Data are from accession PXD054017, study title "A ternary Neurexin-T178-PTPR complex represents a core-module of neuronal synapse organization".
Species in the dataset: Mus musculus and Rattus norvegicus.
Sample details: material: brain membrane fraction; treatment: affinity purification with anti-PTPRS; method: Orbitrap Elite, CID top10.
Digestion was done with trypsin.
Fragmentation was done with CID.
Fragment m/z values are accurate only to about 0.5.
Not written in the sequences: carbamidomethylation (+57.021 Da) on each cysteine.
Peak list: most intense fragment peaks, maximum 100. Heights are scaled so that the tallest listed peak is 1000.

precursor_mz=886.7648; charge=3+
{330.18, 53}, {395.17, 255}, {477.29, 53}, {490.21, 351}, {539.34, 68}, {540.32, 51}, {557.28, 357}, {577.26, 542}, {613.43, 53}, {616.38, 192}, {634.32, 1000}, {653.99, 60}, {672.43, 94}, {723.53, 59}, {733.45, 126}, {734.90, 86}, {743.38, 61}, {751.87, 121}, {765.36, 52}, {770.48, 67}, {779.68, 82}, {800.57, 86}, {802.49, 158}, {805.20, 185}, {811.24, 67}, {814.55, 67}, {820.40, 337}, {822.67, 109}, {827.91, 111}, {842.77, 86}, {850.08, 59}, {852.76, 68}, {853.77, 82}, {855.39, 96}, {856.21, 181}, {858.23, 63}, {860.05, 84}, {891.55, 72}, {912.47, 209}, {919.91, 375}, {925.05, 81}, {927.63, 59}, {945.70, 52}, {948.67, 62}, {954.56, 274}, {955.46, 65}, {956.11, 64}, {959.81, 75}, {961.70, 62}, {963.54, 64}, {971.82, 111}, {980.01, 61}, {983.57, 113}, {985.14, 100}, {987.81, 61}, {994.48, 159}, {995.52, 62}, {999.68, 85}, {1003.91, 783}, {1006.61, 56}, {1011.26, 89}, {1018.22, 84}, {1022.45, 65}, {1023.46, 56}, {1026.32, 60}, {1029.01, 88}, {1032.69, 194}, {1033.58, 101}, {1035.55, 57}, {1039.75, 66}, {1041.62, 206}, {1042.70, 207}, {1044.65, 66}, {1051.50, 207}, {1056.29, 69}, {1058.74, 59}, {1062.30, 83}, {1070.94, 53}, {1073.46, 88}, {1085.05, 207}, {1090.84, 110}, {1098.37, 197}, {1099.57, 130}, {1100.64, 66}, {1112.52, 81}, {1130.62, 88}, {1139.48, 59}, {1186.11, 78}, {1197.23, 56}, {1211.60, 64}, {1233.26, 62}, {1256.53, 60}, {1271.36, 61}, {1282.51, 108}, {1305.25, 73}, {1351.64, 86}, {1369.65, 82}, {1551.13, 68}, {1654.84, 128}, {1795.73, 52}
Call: TDLLNPEEAEDQLADIASVGSPFAR (confidence 99%)
Modifications: none | Bonds covered: 14 of 24 | Neutral mass: 2657.273 Da
Assignments: 634.32 -> y6, 1003.91 -> b19-H2O 2+, 577.26 -> y5, 919.91 -> b17 2+, 557.28 -> b5, 490.21 -> y4, 820.40 -> y8, 954.56 -> b18-H2O 2+, 912.47 -> b8, 1042.70 -> y20-H2O 2+, 1051.50 -> y20 2+, 1085.05 -> b21 2+, 1041.62 -> b20 2+, 1032.69 -> b20-H2O 2+, 616.38 -> y6-H2O, 802.49 -> y8-H2O, 1654.84 -> b15, 733.45 -> y7, 983.57 -> b9, 827.91 -> b15 2+, 734.90 -> b13 2+, 1112.52 -> b10, 891.55 -> y9, 539.34 -> b5-H2O, 770.48 -> b14 2+, 963.54 -> b18 2+, 330.18 -> b3